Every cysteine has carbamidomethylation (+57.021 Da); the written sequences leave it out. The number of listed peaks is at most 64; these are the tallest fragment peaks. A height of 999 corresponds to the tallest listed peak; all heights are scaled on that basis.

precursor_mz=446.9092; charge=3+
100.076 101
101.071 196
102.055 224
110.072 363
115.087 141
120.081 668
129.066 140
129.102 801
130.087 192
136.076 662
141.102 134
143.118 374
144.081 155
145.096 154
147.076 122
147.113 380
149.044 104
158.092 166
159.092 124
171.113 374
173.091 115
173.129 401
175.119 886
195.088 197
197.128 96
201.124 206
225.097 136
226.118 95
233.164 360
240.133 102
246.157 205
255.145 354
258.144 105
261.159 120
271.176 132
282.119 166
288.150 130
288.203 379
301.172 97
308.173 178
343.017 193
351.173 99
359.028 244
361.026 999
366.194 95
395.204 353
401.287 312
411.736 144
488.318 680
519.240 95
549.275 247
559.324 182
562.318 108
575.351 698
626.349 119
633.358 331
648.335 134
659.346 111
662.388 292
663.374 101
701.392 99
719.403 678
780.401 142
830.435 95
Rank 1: LGHSPQGSSSLLR 99%
PTMs: none | Chemical formula: C56H95N19O19 | Calculated mass: 1337.7052 Da | Intensity explained: 39% | Bonds covered: 10 of 12 | Observed mass: 1337.706 Da | Order taken from the database: L1-G2, P5-Q6
Fragment assignments: 101.071 (immonium Q); 110.072 (immonium H); 143.118 (a2); 158.092 (y1-17); 171.113 (b2); 175.119 (y1); 271.176 (y2-17); 282.119 (internal GHS); 288.203 (y2); 308.173 (b3); 395.204 (b4); 401.287 (y3); 488.318 (y4); 575.351 (y5); 662.388 (y6); 701.392 (y7-18); 719.403 (y7); 830.435 (y8-17)

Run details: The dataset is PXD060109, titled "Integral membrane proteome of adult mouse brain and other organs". The sample under study is from Mus musculus. Sample details: genotype: wild type; material: forebrain; extract: integral membrane fraction (carbonate-extracted); time: adult. The sample was digested using trypsin.